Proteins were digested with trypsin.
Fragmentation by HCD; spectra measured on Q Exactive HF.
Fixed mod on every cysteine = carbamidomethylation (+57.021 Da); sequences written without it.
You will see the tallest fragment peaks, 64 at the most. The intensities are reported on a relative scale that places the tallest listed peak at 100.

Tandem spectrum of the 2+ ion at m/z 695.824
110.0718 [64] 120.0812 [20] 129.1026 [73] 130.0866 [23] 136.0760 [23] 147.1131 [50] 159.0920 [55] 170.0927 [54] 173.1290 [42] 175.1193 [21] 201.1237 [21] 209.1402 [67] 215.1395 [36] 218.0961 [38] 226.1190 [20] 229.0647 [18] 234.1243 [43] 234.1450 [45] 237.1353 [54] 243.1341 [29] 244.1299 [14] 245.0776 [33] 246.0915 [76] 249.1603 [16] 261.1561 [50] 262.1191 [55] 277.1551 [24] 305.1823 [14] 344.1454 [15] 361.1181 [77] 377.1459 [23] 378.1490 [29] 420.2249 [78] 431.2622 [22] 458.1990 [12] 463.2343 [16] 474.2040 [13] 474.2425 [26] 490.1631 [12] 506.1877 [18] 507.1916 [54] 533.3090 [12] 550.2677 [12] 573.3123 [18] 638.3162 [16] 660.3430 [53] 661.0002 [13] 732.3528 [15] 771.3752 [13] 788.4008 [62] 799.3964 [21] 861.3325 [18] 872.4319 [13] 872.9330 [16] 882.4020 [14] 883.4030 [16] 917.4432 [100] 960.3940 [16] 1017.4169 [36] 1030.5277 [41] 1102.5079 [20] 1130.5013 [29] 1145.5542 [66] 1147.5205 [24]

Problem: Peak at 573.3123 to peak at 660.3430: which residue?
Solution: A difference of 87.0307 is observed; it matches serine (S), residue mass 87.0320.

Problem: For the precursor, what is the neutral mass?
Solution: 1389.633 Da, from (m/z − 1.00728) × 2.

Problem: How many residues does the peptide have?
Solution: A total of 12 residues.

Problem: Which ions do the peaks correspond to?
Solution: y1 (175.1193), a2 (218.0961), b2-NH3 (229.0647), b2 (246.0915), b3 (361.1181), b4 (474.2040), y4 (474.2425), y5 (573.3123), y6 (660.3430), y7-NH3 (771.3752), y7 (788.4008), y8 (917.4432), y9 (1030.5277), y10 (1145.5542)

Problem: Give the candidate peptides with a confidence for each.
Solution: NMDIEQSVNNAR
Chance of being right: 0.99
Looks chimeric with: DRADCGWVGINK [z=2] - y1 (147.1131), y2 (261.1561), y4 (431.2622), b4 (458.1990), b7 (861.3325), b8 (960.3940), b9 (1017.4169), b10 (1130.5013)